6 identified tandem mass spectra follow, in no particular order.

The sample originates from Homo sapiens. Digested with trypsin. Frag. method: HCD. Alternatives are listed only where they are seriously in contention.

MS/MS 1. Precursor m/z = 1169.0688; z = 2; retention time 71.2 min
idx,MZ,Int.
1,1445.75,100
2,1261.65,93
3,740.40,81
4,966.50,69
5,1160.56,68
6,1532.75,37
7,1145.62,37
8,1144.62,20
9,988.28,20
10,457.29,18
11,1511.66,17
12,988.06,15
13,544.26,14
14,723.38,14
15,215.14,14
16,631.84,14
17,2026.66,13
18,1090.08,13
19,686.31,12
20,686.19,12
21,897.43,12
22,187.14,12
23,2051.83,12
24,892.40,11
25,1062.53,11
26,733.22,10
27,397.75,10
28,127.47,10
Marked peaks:
- a(2), 187.14
- b(2), 215.14
- y(4), 457.29
- b(5), 544.26
- y(14)²⁺, 723.38
- y(7), 740.40
- b(8), 892.40
- y(17)²⁺, 897.43
- y(9), 966.50
- prec-NH3²⁺, 1160.56
- y(12), 1261.65
- y(14), 1445.75
- y(15), 1532.75
Possible sequences:
1. TLEAEFNSPSPPTPEPGEGPRK, probable, 90%

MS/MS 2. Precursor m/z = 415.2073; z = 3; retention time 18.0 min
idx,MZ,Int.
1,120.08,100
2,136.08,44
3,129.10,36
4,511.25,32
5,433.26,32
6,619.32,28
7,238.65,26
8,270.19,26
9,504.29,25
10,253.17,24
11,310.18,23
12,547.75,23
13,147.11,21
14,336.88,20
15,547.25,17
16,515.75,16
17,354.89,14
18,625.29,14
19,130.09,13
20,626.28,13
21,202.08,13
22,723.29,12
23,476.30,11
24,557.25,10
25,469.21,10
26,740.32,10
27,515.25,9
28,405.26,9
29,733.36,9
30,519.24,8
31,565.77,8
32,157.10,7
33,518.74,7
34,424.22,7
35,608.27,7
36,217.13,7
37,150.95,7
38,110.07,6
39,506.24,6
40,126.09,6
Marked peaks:
- y(1)-H2O, 129.10
- y(1)-NH3, 130.09
- imm. Y, 136.08
- y(1), 147.11
- internal-NS, 202.08
- b(3)²⁺, 217.13
- b(2)-NH3, 253.17
- b(2), 270.19
- y(2), 310.18
- a(3), 405.26
- y(3), 424.22
- b(3), 433.26
- a(4), 476.30
- b(4), 504.29
- internal-RYAN(deam), 506.24
- y(4), 511.25
- y(9)-NH3²⁺, 557.25
- y(9)²⁺, 565.77
- y(5)-NH3, 608.27
- b(5), 619.32
- y(5), 625.29
- y(6)-NH3, 723.29
- b(6), 733.36
- y(6), 740.32
Possible sequences:
1. LRYAN(deam)NSNYK, probable, 90%
2. LRYANN(deam)SNYK, unlikely, 5%

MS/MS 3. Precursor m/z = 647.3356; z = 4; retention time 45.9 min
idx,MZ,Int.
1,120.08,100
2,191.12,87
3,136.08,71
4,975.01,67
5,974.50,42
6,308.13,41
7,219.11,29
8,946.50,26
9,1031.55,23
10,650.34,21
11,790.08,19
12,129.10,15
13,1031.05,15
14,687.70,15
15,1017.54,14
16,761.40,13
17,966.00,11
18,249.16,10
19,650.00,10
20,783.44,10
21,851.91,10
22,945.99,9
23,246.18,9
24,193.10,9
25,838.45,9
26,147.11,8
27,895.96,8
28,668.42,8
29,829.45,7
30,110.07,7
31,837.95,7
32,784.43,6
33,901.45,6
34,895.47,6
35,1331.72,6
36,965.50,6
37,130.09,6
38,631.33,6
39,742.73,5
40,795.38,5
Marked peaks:
- imm. H, 110.07
- imm. F, 120.08
- y(1)-H2O, 129.10
- y(1)-NH3, 130.09
- imm. Y, 136.08
- y(1), 147.11
- a(2), 191.12
- b(2), 219.11
- y(2), 246.18
- internal-SGY, 308.13
- y(17)³⁺, 650.00
- y(17)³⁺ M+1, 650.34
- y(6), 668.42
- y(18)³⁺, 687.70
- y(7), 783.44
- y(21)³⁺, 790.08
- y(14)-NH3²⁺, 829.45
- y(15)²⁺, 895.47
- y(16)²⁺, 945.99
- y(8), 946.50
- y(17)-H2O²⁺, 965.50
- y(17)-H2O²⁺ M+1, 966.00
- y(17)²⁺, 974.50
- y(17)²⁺ M+1, 975.01
- y(9), 1017.54
- y(18)²⁺, 1031.05
- y(18)²⁺ M+1, 1031.55
- y(11), 1331.72
Possible sequences:
1. AFSGYLGTDQSKWKAYDATHLVK, confident, 99%

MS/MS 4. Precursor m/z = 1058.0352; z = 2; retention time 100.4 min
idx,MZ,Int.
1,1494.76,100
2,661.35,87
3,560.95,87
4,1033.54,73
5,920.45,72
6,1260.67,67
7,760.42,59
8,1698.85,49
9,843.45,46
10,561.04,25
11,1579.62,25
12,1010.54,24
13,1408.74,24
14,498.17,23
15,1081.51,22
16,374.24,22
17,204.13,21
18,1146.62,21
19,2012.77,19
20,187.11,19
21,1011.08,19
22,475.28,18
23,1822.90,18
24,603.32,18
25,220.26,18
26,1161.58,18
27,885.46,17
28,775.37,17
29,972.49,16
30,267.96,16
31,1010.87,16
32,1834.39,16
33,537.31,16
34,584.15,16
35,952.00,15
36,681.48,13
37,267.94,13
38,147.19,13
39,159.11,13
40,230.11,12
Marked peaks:
- a(2), 159.11
- b(2), 187.11
- y(2), 204.13
- internal-TQ, 230.11
- y(4), 374.24
- y(5), 475.28
- y(7), 661.35
- y(8), 760.42
- y(9), 920.45
- y(10), 1033.54
- b(10), 1081.51
- y(11), 1146.62
- y(12), 1260.67
- y(14), 1494.76
- y(16), 1698.85
Possible sequences:
1. SVTQGFSFNILC(cam)VGETGIGK via the M+1 peak, probable, 90%

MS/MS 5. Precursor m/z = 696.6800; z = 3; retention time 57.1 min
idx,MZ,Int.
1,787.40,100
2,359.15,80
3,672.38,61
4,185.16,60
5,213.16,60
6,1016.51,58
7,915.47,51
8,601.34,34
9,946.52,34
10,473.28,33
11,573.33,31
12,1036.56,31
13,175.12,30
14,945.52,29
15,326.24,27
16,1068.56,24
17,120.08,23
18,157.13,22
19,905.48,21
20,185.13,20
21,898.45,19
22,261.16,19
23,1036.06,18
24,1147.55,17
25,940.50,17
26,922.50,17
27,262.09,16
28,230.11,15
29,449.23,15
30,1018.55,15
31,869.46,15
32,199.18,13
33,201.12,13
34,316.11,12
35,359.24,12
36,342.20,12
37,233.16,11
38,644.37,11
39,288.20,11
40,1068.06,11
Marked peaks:
- internal-AL-CO, 157.13
- y(1), 175.12
- internal-AL, 185.13
- a(2), 185.16
- b(2), 213.16
- internal-TQ, 230.11
- y(2), 288.20
- internal-DEA, 316.11
- b(3), 326.24
- internal-ILD, 342.20
- y(3), 359.24
- y(8)-H2O²⁺, 449.23
- y(4), 473.28
- y(5), 601.34
- y(6), 672.38
- y(7), 787.40
- b(8), 869.46
- y(8)-NH3, 898.45
- y(8), 915.47
- b(9)-H2O, 922.50
- b(9), 940.50
- y(9), 1016.51
- y(10), 1147.55
Possible sequences:
1. LVILDEADAMTQDAQNALR via the M+1 peak, probable, 90%

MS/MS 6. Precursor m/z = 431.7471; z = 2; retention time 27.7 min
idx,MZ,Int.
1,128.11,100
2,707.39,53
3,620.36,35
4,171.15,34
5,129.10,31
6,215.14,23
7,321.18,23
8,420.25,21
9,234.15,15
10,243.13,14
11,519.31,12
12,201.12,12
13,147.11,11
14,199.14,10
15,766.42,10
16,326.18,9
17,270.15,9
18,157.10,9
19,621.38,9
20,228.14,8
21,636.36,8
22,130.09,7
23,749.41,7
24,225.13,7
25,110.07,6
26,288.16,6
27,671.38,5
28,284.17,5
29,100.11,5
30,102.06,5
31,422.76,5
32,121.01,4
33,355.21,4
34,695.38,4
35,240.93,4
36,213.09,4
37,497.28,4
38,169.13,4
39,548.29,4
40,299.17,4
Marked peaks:
- a(1), 128.11
- y(1)-H2O, 129.10
- y(1)-NH3, 130.09
- y(1), 147.11
- internal-VV-CO, 171.15
- internal-VV, 199.14
- internal-TV, 201.12
- a(2), 215.14
- b(2)-H2O, 225.13
- y(2), 234.15
- b(2), 243.13
- internal-STV-H2O, 270.15
- internal-STV, 288.16
- y(3), 321.18
- y(4), 420.25
- y(5), 519.31
- y(6), 620.36
- y(7), 707.39
Possible sequences:
1. (ac)-ISTVVSSK, confident, 99%